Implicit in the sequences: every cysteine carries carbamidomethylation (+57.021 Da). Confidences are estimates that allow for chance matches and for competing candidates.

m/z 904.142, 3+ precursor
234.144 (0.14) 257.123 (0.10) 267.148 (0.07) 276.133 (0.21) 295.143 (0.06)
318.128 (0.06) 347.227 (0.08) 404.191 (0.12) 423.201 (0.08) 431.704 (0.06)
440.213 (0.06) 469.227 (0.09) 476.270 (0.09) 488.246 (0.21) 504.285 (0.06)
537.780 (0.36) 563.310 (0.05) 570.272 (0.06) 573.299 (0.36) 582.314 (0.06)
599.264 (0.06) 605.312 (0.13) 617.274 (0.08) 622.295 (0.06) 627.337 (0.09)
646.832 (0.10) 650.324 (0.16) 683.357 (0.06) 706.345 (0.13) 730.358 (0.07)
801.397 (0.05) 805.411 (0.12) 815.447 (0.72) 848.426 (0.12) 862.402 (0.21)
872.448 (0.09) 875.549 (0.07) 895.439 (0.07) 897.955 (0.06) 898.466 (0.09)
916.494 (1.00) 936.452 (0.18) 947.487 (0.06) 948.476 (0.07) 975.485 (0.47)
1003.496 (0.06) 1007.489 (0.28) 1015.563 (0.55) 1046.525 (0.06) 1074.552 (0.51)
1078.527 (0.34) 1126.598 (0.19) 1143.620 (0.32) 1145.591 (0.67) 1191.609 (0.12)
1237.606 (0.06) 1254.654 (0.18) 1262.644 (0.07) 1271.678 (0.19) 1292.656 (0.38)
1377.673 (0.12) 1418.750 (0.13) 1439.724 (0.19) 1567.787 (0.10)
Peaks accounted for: y2 (234.144), y3 (347.227), y4 (476.270), y5 (605.312), y7 (815.447), y8 (916.494), y9 (1015.563), y10 (1143.620), y11 (1271.678), y12 (1418.750), b6 (650.324), b8 (862.402), b8^2+ (431.704), b9 (975.485), b9^2+ (488.246), b10 (1074.552), b10^2+ (537.780), b11 (1145.591), b11^2+ (573.299), b12 (1292.656), b12^2+ (646.832), b13 (1439.724), b14 (1567.787), b15^2+ (848.426), b16^2+ (897.955), b17^2+ (948.476), y10-NH3 (1126.598), y10-H2O^2+ (563.310), y11-NH3 (1254.654), y11-H2O^2+ (627.337), a9 (947.487), prec-NH3^3+ (898.466), int(QQ) (257.123), int(FF-CO) (267.148), int(FQ) (276.133), int(FF) (295.143), int(FQQ) (404.191), int(FFQ) (423.201), int(NPDL) (440.213), int(PIEE) (469.227), int(PIEEI) (582.314)
ID: ALVHDNPDLVAFFQQVTPIEEISK, probability 0.99
Modifications: none
Elemental formula: C124H192N30O38
Matched intensity: 79%
Cleavages seen: 15 of 23
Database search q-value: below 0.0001
Residues the ladder does not order: A1-N6, P7-D8, P18-I19, S23-K24

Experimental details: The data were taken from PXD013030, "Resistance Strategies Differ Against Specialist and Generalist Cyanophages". Conditions of this sample: organism: Synechococcus; treatment: cyanophage infection. Digested with trypsin. Fragmentation by HCD; spectra measured on Q Exactive.